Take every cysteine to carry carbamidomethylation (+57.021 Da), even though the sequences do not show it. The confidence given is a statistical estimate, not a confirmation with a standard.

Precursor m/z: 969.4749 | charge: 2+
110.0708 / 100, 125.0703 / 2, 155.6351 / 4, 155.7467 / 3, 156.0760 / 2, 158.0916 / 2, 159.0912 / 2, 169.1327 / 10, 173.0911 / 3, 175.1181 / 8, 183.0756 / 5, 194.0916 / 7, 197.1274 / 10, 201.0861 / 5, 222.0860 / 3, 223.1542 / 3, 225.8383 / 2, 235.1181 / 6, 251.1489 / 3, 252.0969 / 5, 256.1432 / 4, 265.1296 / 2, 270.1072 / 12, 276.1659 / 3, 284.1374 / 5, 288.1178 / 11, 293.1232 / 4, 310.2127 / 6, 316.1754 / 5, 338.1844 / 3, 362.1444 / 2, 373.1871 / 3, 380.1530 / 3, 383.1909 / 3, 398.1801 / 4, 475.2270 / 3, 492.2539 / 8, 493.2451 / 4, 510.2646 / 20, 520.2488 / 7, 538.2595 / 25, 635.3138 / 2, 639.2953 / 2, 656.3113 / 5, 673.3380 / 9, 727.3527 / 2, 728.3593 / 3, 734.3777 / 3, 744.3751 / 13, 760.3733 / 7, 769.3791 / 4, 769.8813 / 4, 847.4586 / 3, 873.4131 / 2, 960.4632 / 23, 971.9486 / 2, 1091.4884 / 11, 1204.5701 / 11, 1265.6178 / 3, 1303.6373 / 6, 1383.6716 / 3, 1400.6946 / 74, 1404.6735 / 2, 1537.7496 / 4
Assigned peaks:
y1+: 175.1181
y2+: 276.1659
y5+: 673.3380
y6+: 744.3751
y7+: 873.4131
y9+: 1091.4884
y10+: 1204.5701
y11+: 1303.6373
y12+: 1400.6946
y13+: 1537.7496
y13++: 769.3791
b2+: 201.0861
b3+: 288.1178
b5+: 538.2595
b6+: 635.3138
b7+: 734.3777
b8+: 847.4586
b12+: 1265.6178
y1-NH3+: 158.0916
y5-NH3+: 656.3113
y6-NH3+: 727.3527
y12-NH3+: 1383.6716
y13-H2O++: 760.3733
b2-H2O+: 183.0756
b3-H2O+: 270.1072
b4-H2O+: 383.1909
b5-H2O+: 520.2488
a2+: 173.0911
a5+: 510.2646
internal PV-CO: 169.1327
internal PV: 197.1274
internal LH-CO: 223.1542
internal HP: 235.1181
internal LH: 251.1489
internal PW-CO: 256.1432
internal PW: 284.1374
internal PVL: 310.2127
internal PWN: 398.1801
immonium H: 110.0708
immonium W: 159.0912
y13++ 13C: 769.8813
ID: EASLHPVLMSEAPWNTR 99%
Modifications: none | Calculated monoisotopic mass: 1936.9465 Da | Cleavages seen: 12 of 16 | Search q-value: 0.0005 | Precursor neutral mass: 1936.935 Da | Cleavage: one end was not made by the enzyme | Residues the ladder does not order: E1-A2, M9-S10, P13-N15

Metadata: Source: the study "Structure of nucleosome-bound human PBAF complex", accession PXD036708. The biological material was derived from Homo sapiens. Experimental condition: strain: Expi293F; material: purified recombinant PBAF complex bound to acetylated nucleosome; treatment: DSS cross-linking with ADP-BeF3. The digesting enzyme was trypsin. Recorded with HCD fragmentation (instrument: Q Exactive).